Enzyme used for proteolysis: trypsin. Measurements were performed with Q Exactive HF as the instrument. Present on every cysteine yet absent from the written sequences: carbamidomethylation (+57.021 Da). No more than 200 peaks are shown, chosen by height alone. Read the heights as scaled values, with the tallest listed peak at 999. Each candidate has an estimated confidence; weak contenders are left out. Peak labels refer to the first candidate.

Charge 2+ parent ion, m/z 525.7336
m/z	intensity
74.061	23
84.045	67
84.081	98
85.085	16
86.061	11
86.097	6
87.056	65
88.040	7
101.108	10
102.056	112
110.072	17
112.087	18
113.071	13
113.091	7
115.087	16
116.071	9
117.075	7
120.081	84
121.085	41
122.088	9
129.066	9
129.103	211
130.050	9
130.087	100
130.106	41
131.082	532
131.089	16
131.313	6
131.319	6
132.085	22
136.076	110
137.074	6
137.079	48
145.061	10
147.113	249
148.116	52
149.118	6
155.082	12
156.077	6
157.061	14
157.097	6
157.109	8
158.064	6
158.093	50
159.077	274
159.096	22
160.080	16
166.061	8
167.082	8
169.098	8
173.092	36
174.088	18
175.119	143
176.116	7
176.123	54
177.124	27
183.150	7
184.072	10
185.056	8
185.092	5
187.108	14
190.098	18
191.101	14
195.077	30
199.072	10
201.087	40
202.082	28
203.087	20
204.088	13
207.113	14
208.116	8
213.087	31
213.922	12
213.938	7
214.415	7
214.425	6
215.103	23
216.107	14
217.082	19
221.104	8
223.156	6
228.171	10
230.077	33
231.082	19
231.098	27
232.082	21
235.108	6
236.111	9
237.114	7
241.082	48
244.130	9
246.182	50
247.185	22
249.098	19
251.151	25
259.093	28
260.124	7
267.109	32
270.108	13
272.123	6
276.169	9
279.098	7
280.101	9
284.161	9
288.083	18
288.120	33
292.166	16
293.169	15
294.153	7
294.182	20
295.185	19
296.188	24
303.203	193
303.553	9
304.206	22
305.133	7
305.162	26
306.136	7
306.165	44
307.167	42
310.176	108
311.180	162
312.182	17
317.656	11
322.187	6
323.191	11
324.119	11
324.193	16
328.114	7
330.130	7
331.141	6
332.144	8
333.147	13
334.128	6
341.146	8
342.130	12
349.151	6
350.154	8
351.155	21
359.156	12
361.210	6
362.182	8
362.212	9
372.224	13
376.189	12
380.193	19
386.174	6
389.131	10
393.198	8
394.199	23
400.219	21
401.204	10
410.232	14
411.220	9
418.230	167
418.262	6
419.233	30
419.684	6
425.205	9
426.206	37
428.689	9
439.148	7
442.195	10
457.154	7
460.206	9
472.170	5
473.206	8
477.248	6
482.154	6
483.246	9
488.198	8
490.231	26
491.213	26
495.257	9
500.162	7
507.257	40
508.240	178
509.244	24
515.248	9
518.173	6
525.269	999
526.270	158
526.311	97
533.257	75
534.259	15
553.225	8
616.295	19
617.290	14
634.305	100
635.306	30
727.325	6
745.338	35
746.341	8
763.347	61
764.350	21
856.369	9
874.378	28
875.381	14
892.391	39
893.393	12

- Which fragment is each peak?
  147.113 -> y1, 246.182 -> y2, 303.203 -> y3, 418.230 -> y4, 533.257 -> y5, 634.305 -> y6, 317.656 -> y6++, 763.347 -> y7, 892.391 -> y8, 159.077 -> b2, 288.120 -> b3, 129.103 -> y1-H2O, 130.087 -> y1-NH3, 228.171 -> y2-H2O, 400.219 -> y4-H2O, 401.204 -> y4-NH3, 515.248 -> y5-H2O, 616.295 -> y6-H2O, 745.338 -> y7-H2O, 874.378 -> y8-H2O, 270.108 -> b3-H2O, 131.082 -> a2, 260.124 -> a3, 157.097 -> int(GV), 173.092 -> int(AE-CO), 199.072 -> int(TD-H2O), 201.087 -> int(AE), 213.087 -> int(ET-H2O), 217.082 -> int(TD), 231.098 -> int(ET), 241.082 -> int(EE-H2O), 259.093 -> int(EE), 272.123 -> int(N(deam)GV), 288.083 -> int(DN(deam)G), 330.130 -> int(AEE), 389.131 -> int(TDN(deam)G), 74.061 -> Imm-T, 84.045 -> Imm-E-H2O, 84.081 -> Imm-K-NH3, 88.040 -> Imm-D, 101.108 -> Imm-K, 102.056 -> Imm-E, 85.085 -> Imm-K-NH3 isotope, 130.106 -> y1-H2O isotope, 131.089 -> y1-NH3 isotope, 148.116 -> y1 isotope, 149.118 -> y1 2nd isotope, 160.080 -> b2 isotope, 304.206 -> y3 isotope, 419.233 -> y4 isotope, 534.259 -> y5 isotope, 635.306 -> y6 isotope, 746.341 -> y7-H2O isotope, 764.350 -> y7 isotope, 875.381 -> y8-H2O isotope, 893.393 -> y8 isotope

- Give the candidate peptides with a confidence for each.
  SAEETDN(deam)GVK 99%

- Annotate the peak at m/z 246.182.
  For m/z 246.182, the assignment is y2: the last 2 residues (VK), charge 1+.

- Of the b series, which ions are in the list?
  b2 and b3.